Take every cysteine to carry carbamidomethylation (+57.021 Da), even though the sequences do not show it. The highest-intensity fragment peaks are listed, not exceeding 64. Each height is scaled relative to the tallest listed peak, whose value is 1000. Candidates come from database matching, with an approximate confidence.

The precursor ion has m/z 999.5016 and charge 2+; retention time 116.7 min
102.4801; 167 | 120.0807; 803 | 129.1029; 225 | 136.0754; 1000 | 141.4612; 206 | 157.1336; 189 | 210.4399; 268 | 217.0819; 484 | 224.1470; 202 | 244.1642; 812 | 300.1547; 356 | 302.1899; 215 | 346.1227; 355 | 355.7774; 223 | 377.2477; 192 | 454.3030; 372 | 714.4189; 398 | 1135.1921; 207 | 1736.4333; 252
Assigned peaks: imm(F) at 120.0807, y1-18 at 129.1029, imm(Y) at 136.0754, a2 at 157.1336, y2 at 244.1642, b3 at 300.1547, y4 at 454.3030, y6 at 714.4189
Proposed peptide: ALDAYNDFFNLPYPLPK
Probability: 90%
Mods: none
Monoisotopic mass: 1996.9935 Da
Precursor error: -2.4 ppm
Share of listed intensity explained: 60%
Bonds covered: 4 of 16
Protein: Aminopeptidase (PHATRDRAFT_29758, B7G824)
Location: 259-275
Residues whose order the peaks leave open: A1-D3, A4-L11, P12-Y13, P14-L15, P16-K17

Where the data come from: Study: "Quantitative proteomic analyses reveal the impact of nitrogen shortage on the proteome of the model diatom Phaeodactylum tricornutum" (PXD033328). Organism: Phaeodactylum tricornutum. Digestion of the proteins employed trypsin. Recorded with HCD fragmentation (instrument: Q Exactive HF).